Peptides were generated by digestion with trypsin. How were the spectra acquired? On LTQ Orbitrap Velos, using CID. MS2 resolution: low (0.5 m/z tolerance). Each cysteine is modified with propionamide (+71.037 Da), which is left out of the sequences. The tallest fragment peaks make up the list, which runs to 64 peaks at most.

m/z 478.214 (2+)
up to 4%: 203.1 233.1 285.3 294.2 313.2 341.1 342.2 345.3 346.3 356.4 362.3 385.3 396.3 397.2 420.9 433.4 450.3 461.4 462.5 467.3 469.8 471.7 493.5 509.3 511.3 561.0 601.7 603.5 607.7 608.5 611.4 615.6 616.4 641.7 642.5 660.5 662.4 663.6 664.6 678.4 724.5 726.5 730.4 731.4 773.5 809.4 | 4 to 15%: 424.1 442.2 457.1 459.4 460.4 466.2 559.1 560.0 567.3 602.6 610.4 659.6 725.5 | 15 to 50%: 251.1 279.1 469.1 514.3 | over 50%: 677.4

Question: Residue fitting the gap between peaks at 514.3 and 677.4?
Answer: Between the peaks lies a gap of 163.1, matching tyrosine (Y), for which the residue mass is 163.1.

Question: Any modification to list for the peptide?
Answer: Nope.

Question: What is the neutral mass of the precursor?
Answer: By the relation M = (m/z − 1.00728) × 2, M is 954.413 Da.

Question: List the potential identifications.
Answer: DYYGYFK (near certain)

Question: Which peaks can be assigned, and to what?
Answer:
- y5, 677.4
- a2, 251.1
- y4, 514.3
- prec-H2O^2, 469.1
- b2, 279.1
- b3, 442.2
- b3-H2O, 424.1
- y2, 294.2
- y5 isotope, 678.4

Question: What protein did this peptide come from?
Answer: Protein translocase subunit SecA 2 (secA2, Q183M9), residues 655 to 661.

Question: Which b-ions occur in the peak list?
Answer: b2 and b3.